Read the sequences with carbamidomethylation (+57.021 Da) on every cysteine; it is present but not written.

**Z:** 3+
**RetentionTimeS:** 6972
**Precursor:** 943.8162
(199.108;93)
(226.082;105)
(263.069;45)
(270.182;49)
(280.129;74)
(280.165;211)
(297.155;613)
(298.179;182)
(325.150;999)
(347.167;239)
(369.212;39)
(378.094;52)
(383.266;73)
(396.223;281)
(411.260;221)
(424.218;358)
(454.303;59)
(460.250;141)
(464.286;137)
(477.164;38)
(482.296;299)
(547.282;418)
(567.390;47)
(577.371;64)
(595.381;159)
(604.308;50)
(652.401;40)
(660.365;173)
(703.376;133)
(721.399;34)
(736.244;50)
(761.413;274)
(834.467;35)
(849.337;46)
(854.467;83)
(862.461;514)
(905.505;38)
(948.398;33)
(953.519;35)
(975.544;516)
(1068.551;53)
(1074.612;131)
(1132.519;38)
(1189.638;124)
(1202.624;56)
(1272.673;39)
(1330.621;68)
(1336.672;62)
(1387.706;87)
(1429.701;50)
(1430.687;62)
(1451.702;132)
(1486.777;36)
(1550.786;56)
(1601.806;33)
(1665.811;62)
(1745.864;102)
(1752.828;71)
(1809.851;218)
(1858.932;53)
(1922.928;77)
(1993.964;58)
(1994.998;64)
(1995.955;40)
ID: Q(deam)NVVPTVLALGSDVDMDVLTTLSLGDR (0.85)
PTMs: deamidation on Q1
Molecular formula: C121H205N31O44S
Theoretical neutral mass: 2828.4477 Da
Intensity explained: 55%
Cleavages seen: 9 of 26
Organism: Homo sapiens
Precursor neutral mass: 2828.427 Da
Assigned peaks:
199.11  internal-PT
226.08  b2-H2O
325.15  b3-H2O
347.17  y3
411.26  internal-PTVL
424.22  b4-H2O
460.25  y4
482.30  internal-PTVLA
547.28  y5
595.38  internal-PTVLAL
660.37  y6
761.41  y7
834.47  b8-H2O
862.46  y8
905.51  b9-H2O
975.54  y9
1074.61  y10
1189.64  y11

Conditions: The sample originates from Homo sapiens. Conditions of this sample: material: lung tissue; clinical group: adjacent non-malignant lung tissue; method: nanoLC-MS/MS, Q Exactive Plus, data-dependent, label-free. Proteins were digested with trypsin. The technique used to fragment the peptides was HCD.